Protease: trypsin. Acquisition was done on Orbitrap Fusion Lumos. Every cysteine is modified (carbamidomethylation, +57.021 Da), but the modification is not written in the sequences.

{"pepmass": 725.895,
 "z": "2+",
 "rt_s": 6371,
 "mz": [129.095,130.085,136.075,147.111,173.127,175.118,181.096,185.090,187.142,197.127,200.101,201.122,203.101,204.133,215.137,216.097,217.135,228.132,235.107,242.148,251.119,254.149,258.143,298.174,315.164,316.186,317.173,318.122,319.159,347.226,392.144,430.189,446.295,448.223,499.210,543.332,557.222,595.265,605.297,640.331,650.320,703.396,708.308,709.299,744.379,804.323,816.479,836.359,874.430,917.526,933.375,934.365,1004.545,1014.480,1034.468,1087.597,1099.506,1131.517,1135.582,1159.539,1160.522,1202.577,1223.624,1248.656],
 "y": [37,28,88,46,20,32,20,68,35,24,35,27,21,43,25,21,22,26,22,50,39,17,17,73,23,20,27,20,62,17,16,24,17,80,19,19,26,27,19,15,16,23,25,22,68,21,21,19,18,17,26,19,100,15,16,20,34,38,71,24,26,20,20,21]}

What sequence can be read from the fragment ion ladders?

The precursor's neutral mass is 1449.775 Da, given m/z 725.895 and charge 2+.

y series | from C-terminus | start H2O + H+ (19.018):
y1 147.111: +128.093 = K
y3 347.226: +200.115 = a gap that fits L/I + S, or T + V (order open)
y4 446.295: +99.069 = V
y6 703.396: +257.101 = a gap that fits A + W, or C(+57.02) + P, or E + Q (order open)
y7 816.479: +113.083 = L/I
y8 917.526: +101.047 = T
y9 1004.545: +87.019 = S
y10 1135.582: +131.037 = M
MH+ exceeds the last y ion by 315.20, corresponding to residues left unassigned

b ladder as read from the N-terminus, with a proton (1.007) as the base:
b2 203.101: +202.094 = a gap that fits A + M, or T + T (order open)
b3 316.186: +113.085 = L/I

So far the sequence reads <gap 202.094>LMSTL<gap 257.101>V<gap 200.115>K, with masses in place of the unread parts. Any L could be I.

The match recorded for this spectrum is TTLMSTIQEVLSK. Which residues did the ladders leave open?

202.094 Da is TT, whose residues add up to 202.095.
257.101 Da is QE, whose residues add up to 257.101.
200.115 Da is LS, whose residues add up to 200.116.
Peptide mass: 1449.775 Da (calculated).

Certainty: 99%
Peak annotations:
ion	m/z
y(1)-NH3	130.09
y(1)	147.11
b(2)-H2O	185.09
b(2)	203.10
b(3)-H2O	298.17
b(3)	316.19
y(3)	347.23
y(4)	446.30
y(6)	703.40
y(7)	816.48
y(8)	917.53
y(9)	1004.55
y(10)	1135.58